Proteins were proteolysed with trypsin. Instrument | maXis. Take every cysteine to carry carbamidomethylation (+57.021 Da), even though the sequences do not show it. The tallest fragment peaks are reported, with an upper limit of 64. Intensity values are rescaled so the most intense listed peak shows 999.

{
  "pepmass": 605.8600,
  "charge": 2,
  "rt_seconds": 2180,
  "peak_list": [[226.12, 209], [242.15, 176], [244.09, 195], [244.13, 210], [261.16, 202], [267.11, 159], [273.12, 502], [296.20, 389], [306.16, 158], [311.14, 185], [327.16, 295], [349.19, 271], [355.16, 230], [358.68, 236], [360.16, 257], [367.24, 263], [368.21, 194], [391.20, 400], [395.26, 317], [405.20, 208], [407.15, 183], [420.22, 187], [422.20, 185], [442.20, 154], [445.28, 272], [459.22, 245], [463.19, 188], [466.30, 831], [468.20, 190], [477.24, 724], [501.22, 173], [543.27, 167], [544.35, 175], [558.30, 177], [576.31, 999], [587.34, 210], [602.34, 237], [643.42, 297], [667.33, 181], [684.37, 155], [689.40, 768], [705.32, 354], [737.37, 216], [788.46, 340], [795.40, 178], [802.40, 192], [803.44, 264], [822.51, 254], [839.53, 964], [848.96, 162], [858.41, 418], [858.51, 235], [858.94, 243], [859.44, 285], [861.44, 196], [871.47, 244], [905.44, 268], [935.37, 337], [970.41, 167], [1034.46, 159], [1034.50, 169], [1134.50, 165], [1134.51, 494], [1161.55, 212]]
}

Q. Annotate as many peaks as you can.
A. 261.16 [y2 +NK], 445.28 [y4 +AI], 544.35 [y5 +V], 643.42 [y6 +V], 839.53 [y8 +PV], 273.12 [b3 +SAN], 244.13 [y2-NH3], 822.51 [y8-NH3], 355.16 [b4-NH3]

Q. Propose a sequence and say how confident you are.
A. SANVPVVVAINK
P(correct): 0.99

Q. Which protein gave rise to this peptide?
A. Translation initiation factor IF-2, mitochondrial (At4g11160, Q67ZW2), residues 318 to 329; number of other genes with the same peptide: 4.